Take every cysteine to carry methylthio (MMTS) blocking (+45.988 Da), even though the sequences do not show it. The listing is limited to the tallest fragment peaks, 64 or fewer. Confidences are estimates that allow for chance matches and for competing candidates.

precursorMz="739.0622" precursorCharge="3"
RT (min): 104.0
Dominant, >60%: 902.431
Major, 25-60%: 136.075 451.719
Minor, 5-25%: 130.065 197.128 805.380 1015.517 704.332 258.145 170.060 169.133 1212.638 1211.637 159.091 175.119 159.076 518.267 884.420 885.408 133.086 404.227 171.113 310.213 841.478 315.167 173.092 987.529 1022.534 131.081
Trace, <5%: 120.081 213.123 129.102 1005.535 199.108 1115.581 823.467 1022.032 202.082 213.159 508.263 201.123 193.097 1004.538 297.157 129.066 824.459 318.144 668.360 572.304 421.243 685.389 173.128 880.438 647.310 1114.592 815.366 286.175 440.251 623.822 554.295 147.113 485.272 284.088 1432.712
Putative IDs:
1. SAVLNSLVGYPVLPTGENGATR	0.99
Modified residues: none; Explained intensity: 78%; Cleavages seen: 16 of 21; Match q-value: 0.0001; From protein: dynamin GTPase (AXG93_1838s1110, A0A176WGT2); Location: 49-70; Organism: Marchantia polymorpha; Neutral mass: 2214.165 Da; Residues whose order the peaks leave open: S1-A2, L4-N5, V8-G9, G19-T21
Annotation:
mz,ion
129.066,GA internal
131.081,a2+
136.075,immonium Y
159.076,b2+
169.133,PV-CO internal
171.113,AV internal
173.092,AT internal
173.128,SL-CO internal
175.119,y1+
197.128,PV internal
199.108,PT internal
201.123,SL internal
202.082,NS internal
213.159,VL internal
258.145,b3+
297.157,LNS-H2O internal
310.213,PVL internal
315.167,LNS internal
318.144,GYP internal
404.227,y4+
451.719,y9++
485.272,b5+
508.263,y10++
518.267,y5+
554.295,b6-H2O+
572.304,b6+
647.310,y6+
668.360,b7-NH3+
685.389,b7+
704.332,y7+
805.380,y8+
823.467,b9-H2O+
824.459,b9-NH3+
841.478,b9+
884.420,y9-H2O+
885.408,y9-NH3+
902.431,y9+
1004.538,b10+
1015.517,y10+
1114.592,y11+
1211.637,y12+
1212.638,y12+ isotope

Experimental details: This one is from Marchantia polymorpha. The digest was prepared with trypsin. Note that the data were acquired on Orbitrap Exploris 480 with HCD fragmentation.